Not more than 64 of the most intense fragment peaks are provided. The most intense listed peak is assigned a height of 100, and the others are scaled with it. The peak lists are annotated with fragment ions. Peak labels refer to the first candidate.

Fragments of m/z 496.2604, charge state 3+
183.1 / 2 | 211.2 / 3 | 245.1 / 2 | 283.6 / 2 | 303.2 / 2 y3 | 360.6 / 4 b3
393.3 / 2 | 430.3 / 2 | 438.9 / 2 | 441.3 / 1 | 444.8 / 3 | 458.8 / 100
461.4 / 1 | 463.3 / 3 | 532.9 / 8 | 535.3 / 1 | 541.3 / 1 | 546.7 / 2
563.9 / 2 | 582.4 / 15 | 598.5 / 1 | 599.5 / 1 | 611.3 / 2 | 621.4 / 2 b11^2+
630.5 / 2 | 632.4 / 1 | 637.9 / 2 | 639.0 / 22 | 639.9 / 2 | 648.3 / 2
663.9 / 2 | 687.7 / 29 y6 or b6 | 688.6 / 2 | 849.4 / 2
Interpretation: EETVEVIRNNGAR
Match probability: 0.60
Lower-ranked matches: anything else (prob. 0.40)
Measured neutral mass: 1485.759 Da

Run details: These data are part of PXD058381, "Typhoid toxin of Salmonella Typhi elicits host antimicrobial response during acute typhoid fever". In terms of species, the sample is from Homo sapiens. Conditions of this sample: material: blood plasma, immunodepleted of 14 abundant proteins. Digestion: trypsin. Recorded with CID fragmentation (instrument: LTQ Orbitrap Elite). Fragment m/z values are accurate only to about 0.5.